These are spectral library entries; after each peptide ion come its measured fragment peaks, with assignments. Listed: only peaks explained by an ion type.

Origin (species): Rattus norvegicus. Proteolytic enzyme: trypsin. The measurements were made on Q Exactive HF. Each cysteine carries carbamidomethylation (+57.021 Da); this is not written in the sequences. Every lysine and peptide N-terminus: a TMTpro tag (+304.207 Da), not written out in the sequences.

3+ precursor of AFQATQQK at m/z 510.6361
120.081 340 imm(F)
145.097 33 internal AT-CO
155.082 67 internal AT-H2O
173.092 46 internal AT
212.103 53 internal TQ-H2O
226.163 21 y1++
230.114 87 internal TQ
257.124 28 internal QQ
276.134 51 internal FQ
305.214 138 tag ion
348.257 81 a1
376.251 683 b1
451.320 706 y1
495.325 85 a2
523.320 855 b2
561.369 127 y2-H2O
562.352 334 y2-NH3
579.378 478 y2
623.384 122 a3
634.351 26 b3-NH3
651.379 999 b3
689.427 155 y3-H2O
690.411 248 y3-NH3
694.421 69 a4
705.389 51 b4-NH3
707.437 159 y3
722.416 452 b4
795.468 31 a5
805.452 132 b5-H2O
808.484 59 y4
823.463 134 b5
933.510 34 b6-H2O
Reliability: 99%

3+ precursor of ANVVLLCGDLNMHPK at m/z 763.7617
110.071 663 imm(H)
305.215 459 tag ion
333.087 92 internal CGD
348.257 184 a1
376.253 104 b1
451.320 868 y1
490.296 151 b2
548.374 999 y2
589.364 349 b3
685.431 109 y3
688.432 513 b4
801.516 521 b5
914.600 228 b6
1246.682 116 b9
Reliability: 99%

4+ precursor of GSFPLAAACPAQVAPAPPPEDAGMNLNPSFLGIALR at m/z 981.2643
141.102 65 internal PA-CO
169.097 98 internal PA
175.119 49 y1
228.134 29 internal QV
297.156 302 internal PAQ
329.128 54 internal ACP
359.240 63 y3
396.224 81 internal PAQV
421.208 37 internal PPPE
439.182 38 internal PPED
457.186 65 internal CPAQ
467.260 68 internal PAQVA
529.345 83 y5
536.235 105 internal PPPED
568.341 24 a3
578.326 24 b3-H2O
596.336 240 b3
607.272 28 internal PPPEDA
642.430 57 y6
693.388 128 b4
778.478 36 a5
789.498 46 y7
806.472 292 b5
876.529 36 y8
877.510 559 b6
920.553 23 a7
948.547 530 b7
973.582 664 y9
1019.584 558 b8
1087.623 335 y10
1151.620 102 a9
1179.614 543 b9
1200.709 96 y11
1314.752 103 y12
1347.706 54 b11
1502.813 69 y14
1573.847 90 y15
1574.831 156 b13
1645.868 27 b14
1688.878 28 y16
1914.973 131 y18
1995.004 58 y19-NH3
2012.026 547 y19
2092.058 96 y20-NH3
2109.078 999 y20
2277.167 27 y22
2348.208 27 y23
Reliability: 99%

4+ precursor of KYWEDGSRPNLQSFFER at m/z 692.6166
120.081 240 imm(F)
159.092 65 imm(W)
175.119 379 y1
305.214 146 tag ion
685.330 87 y5
813.390 76 y6
1137.570 346 y9
1330.730 124 b5
1437.724 999 y12
1552.750 166 y13
1613.862 166 b8-NH3
1867.870 105 y15
2030.935 175 y16
2170.157 121 b13
Reliability: 99%

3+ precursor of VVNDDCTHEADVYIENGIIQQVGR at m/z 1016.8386
110.071 337 imm(H)
175.119 29 y1
232.140 46 y2
239.114 23 internal TH
267.108 29 internal HE
331.209 26 y3
376.288 24 a1
404.282 99 b1
453.172 40 internal HEAD
459.267 37 y4
503.351 65 b2
587.325 71 y5
617.394 31 b3
700.410 95 y6
732.421 89 b4
813.494 30 y7
847.448 159 b5
870.515 113 y8
967.532 22 y9-NH3
979.484 26 a6
984.558 189 y9
1007.478 96 b6
1080.532 33 a7
1090.515 78 b7-H2O
1096.580 25 y10-NH3
1108.526 216 b7
1113.601 280 y10
1217.589 152 a8
1226.685 236 y11
1227.573 69 b8-H2O
1245.585 217 b8
1346.633 104 a9
1356.613 24 b9-H2O
1372.727 22 y12-NH3
1374.627 429 b9
1389.748 316 y12
1445.665 198 b10
1488.817 137 y13
1542.677 77 b11-H2O
1560.691 999 b11
1603.844 117 y14
1631.766 119 a12
1641.746 28 b12-H2O
1659.759 341 b12
1674.880 147 y15
1794.828 59 a13
1803.922 71 y16
1822.823 184 b13
1935.907 51 b14
1940.982 46 y17
2064.949 44 b15
2236.014 66 b17
3048.502 141 parent
Reliability: 99%